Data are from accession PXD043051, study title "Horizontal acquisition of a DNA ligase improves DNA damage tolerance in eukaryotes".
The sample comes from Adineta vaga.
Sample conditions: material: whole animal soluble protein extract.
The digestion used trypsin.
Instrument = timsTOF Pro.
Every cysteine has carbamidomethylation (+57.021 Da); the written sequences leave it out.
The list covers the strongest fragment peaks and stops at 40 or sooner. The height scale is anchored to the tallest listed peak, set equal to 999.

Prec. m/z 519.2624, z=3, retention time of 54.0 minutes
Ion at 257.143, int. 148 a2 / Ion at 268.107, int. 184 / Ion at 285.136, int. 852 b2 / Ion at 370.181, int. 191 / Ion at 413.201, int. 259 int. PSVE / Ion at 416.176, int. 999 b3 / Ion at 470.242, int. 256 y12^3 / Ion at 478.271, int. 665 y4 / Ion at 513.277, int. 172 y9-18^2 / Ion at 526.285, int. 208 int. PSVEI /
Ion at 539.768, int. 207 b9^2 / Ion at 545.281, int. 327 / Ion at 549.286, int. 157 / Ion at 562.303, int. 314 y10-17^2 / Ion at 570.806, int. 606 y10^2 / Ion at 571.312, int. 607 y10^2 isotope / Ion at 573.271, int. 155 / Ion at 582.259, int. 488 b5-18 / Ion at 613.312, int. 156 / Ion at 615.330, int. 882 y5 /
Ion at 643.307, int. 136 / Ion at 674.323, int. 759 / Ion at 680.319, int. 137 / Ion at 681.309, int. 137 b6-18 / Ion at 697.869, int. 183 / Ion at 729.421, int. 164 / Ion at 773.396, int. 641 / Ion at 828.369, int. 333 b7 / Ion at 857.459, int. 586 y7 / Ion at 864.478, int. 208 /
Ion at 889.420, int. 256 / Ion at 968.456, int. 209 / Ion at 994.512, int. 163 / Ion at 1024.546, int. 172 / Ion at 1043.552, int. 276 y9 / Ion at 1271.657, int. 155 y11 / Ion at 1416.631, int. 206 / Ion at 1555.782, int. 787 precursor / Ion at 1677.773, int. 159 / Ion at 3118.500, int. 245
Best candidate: FHMPSVEIHSLMK
Est. probability: 0.99
Other contenders: none in contention
Modifications: none | Calculated monoisotopic mass: 1554.7687 Da